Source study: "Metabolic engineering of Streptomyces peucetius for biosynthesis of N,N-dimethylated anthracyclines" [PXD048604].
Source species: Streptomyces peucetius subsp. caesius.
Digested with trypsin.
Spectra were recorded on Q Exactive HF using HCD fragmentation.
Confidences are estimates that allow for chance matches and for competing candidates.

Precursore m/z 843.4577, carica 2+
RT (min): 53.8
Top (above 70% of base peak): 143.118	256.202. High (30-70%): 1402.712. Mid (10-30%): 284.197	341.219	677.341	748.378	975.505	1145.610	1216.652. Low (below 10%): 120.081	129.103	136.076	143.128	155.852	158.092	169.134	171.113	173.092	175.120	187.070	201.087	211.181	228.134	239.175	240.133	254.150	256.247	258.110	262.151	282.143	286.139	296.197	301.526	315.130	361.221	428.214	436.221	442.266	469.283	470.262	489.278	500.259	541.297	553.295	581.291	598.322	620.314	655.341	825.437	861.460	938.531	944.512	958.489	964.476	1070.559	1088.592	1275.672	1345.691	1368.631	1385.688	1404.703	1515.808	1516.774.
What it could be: {"[Carbamidomethyl]-ILGEAGLNIAGMQVSR": "likely"}
Explained peaks: 143.118 a1; 158.092 y1-NH3; 171.113 b1; 173.092 int. EA-CO; 175.120 y1; 187.070 int. GE; 201.087 int. EA; 228.134 int. LN; 256.202 a2; 258.110 int. GEA; 262.151 y2; 284.197 b2; 315.130 int. GEAG; 341.219 b3; 361.221 y3; 442.266 a4; 470.262 b4; 489.278 y4; 541.297 b5; 598.322 b6; 620.314 y5; 677.341 y6; 748.378 y7; 861.460 y8; 938.531 b9; 975.505 y9; 1088.592 y10; 1145.610 y11; 1216.652 y12; 1345.691 y13; 1385.688 y14-NH3; 1402.712 y14; 1515.808 y15